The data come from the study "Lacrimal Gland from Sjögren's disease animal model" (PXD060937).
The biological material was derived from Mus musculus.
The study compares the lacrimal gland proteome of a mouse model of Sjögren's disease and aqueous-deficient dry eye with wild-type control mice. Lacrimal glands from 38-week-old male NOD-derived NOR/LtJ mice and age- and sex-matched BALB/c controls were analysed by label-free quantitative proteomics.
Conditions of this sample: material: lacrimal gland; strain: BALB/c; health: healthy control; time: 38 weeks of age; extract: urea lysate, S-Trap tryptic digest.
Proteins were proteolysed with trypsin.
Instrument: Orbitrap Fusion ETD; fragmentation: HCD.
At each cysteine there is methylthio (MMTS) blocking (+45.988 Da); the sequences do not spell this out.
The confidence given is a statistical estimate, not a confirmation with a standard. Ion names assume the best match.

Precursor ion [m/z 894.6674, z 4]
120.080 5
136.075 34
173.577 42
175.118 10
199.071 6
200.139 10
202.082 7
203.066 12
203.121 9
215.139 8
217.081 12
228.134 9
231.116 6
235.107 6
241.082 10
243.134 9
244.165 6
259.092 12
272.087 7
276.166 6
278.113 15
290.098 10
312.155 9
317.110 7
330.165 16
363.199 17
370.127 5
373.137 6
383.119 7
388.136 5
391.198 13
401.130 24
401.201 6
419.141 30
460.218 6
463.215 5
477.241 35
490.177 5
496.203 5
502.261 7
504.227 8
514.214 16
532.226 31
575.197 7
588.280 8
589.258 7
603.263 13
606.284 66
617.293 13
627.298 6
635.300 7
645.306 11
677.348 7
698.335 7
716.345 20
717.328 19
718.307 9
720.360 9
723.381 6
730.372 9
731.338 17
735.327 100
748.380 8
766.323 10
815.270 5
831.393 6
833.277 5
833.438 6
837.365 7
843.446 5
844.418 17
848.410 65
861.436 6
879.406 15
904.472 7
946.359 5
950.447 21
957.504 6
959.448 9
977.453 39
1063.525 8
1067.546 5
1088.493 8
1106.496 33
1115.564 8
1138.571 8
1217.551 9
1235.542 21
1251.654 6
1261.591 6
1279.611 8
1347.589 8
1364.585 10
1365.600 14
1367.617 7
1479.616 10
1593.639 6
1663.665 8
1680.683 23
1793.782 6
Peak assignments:
ion	m/z
Imm-Y	136.075
y1	175.118
int. SE-18	199.071
int. NI-28	200.139
int. SN	202.082
b2	203.066
int. TL	215.139
int. SE	217.081
int. NI	228.134
int. AY	235.107
int. EE-18	241.082
int. EI	243.134
int. EE	259.092
b3-18	272.087
y2	276.166
int. YN	278.113
b3	290.098
int. SEI-18	312.155
int. SND	317.110
int. SEI	330.165
y3	363.199
int. EEE-18	370.127
int. EEN	373.137
int. EEE	388.136
int. LYN	391.198
b4-18	401.130
int. ALDT	401.201
b4	419.141
y4-17	460.218
int. YALD	463.215
y4	477.241
a5	504.227
b5-18	514.214
b5	532.226
y5-17	589.258
y5	606.284
b6-18	627.298
b6	645.306
b7-18	698.335
b7	716.345
y6	735.327
y7	848.410
b8	879.406
b9	950.447
y8-18	959.448
y8	977.453
b10	1063.525
y9-18	1088.493
y9	1106.496
y10	1235.542
b12-18	1261.591
b12	1279.611
y11	1364.585
y11 M+1	1365.600
y12	1479.616
y13	1593.639
y14-17	1663.665
y14	1680.683
y15	1793.782
Potential peptides:
  SDSEIIAYALDTLYNIISNDEEEELEENSTR (almost certain)
Precursor mass error: +2.3 ppm | Matched intensity: 73% | Cleavages seen: 25 of 30 | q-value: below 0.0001 | Protein match: General vesicular transport factor p115 (Uso1, Q9Z1Z0) | Observed mass: 3574.640 Da